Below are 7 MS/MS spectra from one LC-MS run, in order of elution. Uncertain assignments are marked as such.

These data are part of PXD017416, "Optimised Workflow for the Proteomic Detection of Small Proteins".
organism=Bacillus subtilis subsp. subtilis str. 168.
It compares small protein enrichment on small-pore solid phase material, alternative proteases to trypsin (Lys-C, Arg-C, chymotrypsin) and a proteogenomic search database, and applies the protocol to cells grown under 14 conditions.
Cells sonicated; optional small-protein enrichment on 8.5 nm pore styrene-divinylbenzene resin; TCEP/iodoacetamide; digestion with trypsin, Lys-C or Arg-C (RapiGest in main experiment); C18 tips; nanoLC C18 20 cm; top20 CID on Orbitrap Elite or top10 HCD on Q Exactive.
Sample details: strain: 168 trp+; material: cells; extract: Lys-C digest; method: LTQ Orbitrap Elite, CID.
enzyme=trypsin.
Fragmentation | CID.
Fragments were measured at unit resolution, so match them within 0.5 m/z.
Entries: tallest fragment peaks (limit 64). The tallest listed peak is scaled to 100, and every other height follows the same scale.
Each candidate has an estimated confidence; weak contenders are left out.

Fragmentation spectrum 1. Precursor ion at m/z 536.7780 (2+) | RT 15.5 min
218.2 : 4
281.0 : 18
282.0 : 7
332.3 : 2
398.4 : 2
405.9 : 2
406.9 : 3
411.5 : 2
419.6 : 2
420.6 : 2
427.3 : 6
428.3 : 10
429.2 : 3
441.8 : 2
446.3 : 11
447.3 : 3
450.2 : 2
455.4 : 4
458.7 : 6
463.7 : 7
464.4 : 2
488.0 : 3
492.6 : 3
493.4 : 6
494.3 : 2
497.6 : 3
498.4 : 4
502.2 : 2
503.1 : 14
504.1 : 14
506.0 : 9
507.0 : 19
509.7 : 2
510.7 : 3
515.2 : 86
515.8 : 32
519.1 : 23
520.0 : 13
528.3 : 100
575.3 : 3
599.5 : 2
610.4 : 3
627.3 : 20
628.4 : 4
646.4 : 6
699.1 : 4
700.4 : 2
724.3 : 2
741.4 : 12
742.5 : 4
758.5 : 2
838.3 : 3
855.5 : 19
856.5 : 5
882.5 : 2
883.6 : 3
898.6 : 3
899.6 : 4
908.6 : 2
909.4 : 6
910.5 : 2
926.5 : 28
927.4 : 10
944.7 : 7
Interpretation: [Carbamyl]-LNRAENNAK
Estimated confidence: good, 90%
Annotated peaks: y2 218.2, y3 332.3, b3 427.3, y4-H2O or b7++ 428.3, y4 446.3, y4 M+1 447.3, b4 498.4, y5 575.3, b5-NH3 610.4, b5 627.3, b5 M+1 628.4, y6 646.4, b6 741.4, b6 M+1 742.5, b7-NH3 838.3, b7 855.5, b7 M+1 856.5, b8-NH3 909.4, b8-NH3 M+1 910.5, b8 926.5, b8 M+1 927.4

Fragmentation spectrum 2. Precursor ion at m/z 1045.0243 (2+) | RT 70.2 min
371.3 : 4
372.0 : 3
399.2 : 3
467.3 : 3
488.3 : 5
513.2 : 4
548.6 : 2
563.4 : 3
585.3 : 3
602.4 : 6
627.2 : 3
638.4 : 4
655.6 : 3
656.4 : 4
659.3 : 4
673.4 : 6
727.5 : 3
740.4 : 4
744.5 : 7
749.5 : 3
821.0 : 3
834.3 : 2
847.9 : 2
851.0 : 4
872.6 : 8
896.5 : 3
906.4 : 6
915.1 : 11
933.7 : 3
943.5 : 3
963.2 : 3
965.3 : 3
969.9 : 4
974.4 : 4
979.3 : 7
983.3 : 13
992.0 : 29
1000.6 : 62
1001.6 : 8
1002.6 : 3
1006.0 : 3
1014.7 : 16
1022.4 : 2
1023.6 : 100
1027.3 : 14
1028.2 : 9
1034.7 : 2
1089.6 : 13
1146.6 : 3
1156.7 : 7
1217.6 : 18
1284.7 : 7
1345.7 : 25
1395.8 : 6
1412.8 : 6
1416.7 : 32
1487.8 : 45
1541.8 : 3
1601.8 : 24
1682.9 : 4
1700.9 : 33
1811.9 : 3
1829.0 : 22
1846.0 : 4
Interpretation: VSFDVEQGARGAQAANVQK[Carbamyl]A
Estimated confidence: good, 85%
Competing matches: something unlisted [speculative, 15%]
Annotated peaks: y3-H2O 371.3, y4 488.3, y5-NH3 585.3, y5 602.4, y6-NH3 656.4, b6-H2O 659.3, y6 673.4, y7-NH3 727.5, y7 744.5, y16++ 821.0, y8 872.6, b18++ 915.1, y9 943.5, y10 1000.6, y10 M+1 1001.6, b10 1089.6, b11 1146.6, y11 1156.7, b12 1217.6, y13 1284.7, b13 1345.7, y14-NH3 1395.8, y14 1412.8, b14 1416.7, b15 1487.8, y15 1541.8, b16 1601.8, b17-H2O 1682.9, b17 1700.9, b18-NH3 1811.9, b18 1829.0

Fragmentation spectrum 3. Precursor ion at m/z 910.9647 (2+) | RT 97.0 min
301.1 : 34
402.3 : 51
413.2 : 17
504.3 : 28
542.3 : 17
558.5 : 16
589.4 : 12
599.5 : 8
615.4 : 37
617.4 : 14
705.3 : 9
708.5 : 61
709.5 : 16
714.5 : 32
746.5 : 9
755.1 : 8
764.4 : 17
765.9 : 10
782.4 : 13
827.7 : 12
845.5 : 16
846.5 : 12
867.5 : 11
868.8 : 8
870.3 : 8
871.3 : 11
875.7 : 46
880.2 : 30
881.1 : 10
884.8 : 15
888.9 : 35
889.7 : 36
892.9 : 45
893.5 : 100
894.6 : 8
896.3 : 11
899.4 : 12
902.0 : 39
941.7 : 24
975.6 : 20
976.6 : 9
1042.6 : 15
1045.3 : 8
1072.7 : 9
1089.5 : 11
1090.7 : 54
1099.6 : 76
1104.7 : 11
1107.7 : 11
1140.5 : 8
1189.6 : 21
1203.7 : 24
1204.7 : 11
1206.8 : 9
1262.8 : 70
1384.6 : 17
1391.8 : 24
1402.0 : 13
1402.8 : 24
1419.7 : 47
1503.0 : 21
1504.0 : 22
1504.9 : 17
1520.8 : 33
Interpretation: [Carbamidomethyl]-QMLEYGTNIVGGVTPGK
Estimated confidence: speculative, 35%
Competing matches: something unlisted [fair, 65%]
Annotated peaks: y3 301.1, y4 or a3 402.3, b3-NH3 413.2, b4-NH3 542.3, y6 558.5, y7 615.4, b5-NH3 705.3, y8 714.5, y9 827.7, b7 880.2, b7 M+1 881.1, prec-H2O++ 902.0, y10 941.7, y11 1042.6, b9-H2O 1089.5, y12 1099.6, b9 1107.7, b10-NH3 1189.6, b10 1206.8, y13 1262.8, y14 1391.8, b13-NH3 1402.8, b13 1419.7, b14 1520.8

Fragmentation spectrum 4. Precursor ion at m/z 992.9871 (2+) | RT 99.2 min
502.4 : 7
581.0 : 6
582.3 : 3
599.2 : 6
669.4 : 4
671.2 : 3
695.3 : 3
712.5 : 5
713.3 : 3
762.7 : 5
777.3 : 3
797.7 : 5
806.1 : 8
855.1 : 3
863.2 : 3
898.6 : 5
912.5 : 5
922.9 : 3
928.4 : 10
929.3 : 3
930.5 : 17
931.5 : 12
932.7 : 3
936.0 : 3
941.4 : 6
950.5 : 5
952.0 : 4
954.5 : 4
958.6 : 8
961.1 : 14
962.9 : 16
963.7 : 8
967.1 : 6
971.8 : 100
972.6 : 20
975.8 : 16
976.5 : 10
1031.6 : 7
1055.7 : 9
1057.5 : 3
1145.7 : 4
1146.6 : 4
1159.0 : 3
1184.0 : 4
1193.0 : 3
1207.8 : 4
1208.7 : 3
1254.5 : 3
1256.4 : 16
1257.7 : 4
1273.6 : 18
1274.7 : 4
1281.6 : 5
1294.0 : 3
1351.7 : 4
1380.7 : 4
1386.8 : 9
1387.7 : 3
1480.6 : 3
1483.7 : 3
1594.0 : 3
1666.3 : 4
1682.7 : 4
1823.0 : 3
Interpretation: [Carbamyl]-SMLSHIQNTPESDELLK
Estimated confidence: good, 85%
Competing matches: something unlisted [speculative, 15%]
Annotated peaks: y4 502.4, b6 712.5, b6 M+1 713.3, y13++ 762.7, y14++ 806.1, y8-H2O 912.5, y16++ 928.4, y8 930.5, y8 M+1 931.5, b8 954.5, y9 1031.6, b9 1055.7, y10 1145.7, y11 1273.6, y11 M+1 1274.7, b11 1281.6, b12-NH3 1351.7, y12 1386.8, y12 M+1 1387.7, b13 1483.7

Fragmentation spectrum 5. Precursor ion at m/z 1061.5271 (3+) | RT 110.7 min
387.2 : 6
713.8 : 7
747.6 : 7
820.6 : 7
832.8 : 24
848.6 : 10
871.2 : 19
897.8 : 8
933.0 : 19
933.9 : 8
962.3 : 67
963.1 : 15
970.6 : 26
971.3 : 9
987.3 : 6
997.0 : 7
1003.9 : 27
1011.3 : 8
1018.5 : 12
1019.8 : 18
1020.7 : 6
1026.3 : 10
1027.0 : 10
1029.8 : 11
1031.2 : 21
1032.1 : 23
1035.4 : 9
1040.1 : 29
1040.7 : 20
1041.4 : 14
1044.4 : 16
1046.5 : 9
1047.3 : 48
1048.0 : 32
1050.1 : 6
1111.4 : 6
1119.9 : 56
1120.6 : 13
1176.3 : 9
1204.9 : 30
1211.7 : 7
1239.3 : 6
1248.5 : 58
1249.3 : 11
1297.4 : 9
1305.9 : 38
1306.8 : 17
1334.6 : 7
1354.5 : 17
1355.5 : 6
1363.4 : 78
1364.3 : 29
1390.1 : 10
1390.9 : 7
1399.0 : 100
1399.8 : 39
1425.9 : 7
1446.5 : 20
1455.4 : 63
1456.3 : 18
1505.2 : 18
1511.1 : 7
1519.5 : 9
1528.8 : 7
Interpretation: [Carbamyl]-MVIADDSGLSIDNLGGRPGVYSARYAGEQK
Estimated confidence: good, 85%
Competing matches: something unlisted [speculative, 15%]
Annotated peaks: y24+++ 832.8, y16++ 848.6, y27+++ 933.0, y18++ 962.3, y28+++ or b28+++ 970.6, b20-H2O++ 997.0, y29+++ 1003.9, y19++ 1019.8, y21++ 1119.9, y22++ 1176.3, y23++ 1204.9, y24-H2O++ 1239.3, y24++ 1248.5, y25++ 1305.9, y26++ 1363.4, y27++ 1399.0, y13 1425.9, y28++ 1455.4, y29++ 1505.2

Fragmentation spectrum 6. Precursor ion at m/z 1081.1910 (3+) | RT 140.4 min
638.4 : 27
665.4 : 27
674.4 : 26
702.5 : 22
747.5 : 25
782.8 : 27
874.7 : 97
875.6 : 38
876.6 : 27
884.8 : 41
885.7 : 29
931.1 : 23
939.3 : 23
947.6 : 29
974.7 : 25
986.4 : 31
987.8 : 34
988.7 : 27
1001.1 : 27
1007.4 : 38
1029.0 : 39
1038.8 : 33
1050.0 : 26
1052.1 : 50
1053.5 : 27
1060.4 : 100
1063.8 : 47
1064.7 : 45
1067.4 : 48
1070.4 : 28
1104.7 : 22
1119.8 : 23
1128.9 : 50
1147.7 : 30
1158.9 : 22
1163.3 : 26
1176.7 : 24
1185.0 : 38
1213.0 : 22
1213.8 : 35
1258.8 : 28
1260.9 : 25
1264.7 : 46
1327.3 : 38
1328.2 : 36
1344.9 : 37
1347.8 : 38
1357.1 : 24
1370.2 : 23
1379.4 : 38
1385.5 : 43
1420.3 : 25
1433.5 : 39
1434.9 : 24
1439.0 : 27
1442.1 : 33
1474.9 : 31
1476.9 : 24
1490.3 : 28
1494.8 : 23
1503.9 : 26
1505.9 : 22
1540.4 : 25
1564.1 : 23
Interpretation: [Carbamyl]-GHEYNTRVFQAFFQEDQNIGDIDILTK
Estimated confidence: speculative, 30%
Competing matches: something unlisted [fair, 70%]
Annotated peaks: b10++ 638.4, y6 702.5, b12++ 747.5, y8 874.7, y8 M+1 875.6, y9 987.8, b16++ 1007.4, b9 1147.7, b19++ 1185.0, b20++ 1213.0, b22++ 1327.3, y12 1344.9, y23++ 1357.1

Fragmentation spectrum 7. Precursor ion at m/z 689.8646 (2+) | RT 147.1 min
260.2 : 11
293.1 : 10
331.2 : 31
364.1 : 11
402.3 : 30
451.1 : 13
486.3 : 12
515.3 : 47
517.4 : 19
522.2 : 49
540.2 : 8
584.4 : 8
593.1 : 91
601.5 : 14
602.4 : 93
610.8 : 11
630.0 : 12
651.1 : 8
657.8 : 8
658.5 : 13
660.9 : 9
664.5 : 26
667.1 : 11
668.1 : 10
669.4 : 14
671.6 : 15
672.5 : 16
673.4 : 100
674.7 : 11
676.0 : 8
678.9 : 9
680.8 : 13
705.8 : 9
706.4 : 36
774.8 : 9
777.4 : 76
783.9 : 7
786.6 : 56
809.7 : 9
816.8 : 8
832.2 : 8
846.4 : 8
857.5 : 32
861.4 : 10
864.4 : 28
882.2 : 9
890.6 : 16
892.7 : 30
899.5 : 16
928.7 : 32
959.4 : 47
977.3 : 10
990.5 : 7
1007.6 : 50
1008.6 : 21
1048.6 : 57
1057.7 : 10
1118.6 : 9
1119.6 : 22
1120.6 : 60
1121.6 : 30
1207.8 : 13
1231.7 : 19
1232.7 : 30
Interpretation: [Carbamyl]-DYEAALASLAALK
Estimated confidence: good, 90%
Annotated peaks: y2 260.2, y3 331.2, y4 402.3, b3 451.1, y5 515.3, b4 522.2, y6-H2O 584.4, b5 593.1, y6 602.4, y12++ 610.8, y7 673.4, prec-H2O++ 680.8, b6 706.4, b7 777.4, y8 786.6, b8-H2O 846.4, y9 857.5, b8 864.4, y10 928.7, b10 1048.6, y11 1057.7, b11 1119.6, b12 1232.7